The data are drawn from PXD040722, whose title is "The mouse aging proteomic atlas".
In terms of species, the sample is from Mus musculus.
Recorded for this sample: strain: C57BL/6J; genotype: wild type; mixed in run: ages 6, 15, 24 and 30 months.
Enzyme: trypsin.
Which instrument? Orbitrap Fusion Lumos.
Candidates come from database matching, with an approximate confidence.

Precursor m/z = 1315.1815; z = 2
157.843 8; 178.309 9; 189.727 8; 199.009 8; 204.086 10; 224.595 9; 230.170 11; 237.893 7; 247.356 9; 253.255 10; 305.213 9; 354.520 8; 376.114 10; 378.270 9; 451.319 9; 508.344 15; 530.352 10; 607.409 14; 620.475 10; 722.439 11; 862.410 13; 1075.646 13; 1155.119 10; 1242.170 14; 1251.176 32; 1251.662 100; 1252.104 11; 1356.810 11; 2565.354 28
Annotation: 305.213 tag ion, 378.270 a_1, 451.319 y_1, 508.344 y_2, 607.409 y_3, 722.439 y_4, 862.410 b_5-CH4SO, 1356.810 y_7
Top candidate: [TMTpro]-TEM[Oxidation]EDLM[Oxidation]SSK[TMTpro]DDVGK[TMTpro]
Probability: 90%
Calculated monoisotopic mass: 2628.3444 Da | Precursor error: +1.5 ppm | Matched intensity: 21% | Cleavages seen: 5 of 14 | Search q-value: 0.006 | Source protein: Myosin-9 (Myh9, Q8VDD5) | Protein positions: 1504-1518 | Measured neutral mass: 2628.348 Da | Residues whose order the peaks leave open: T1-S8, S9-D11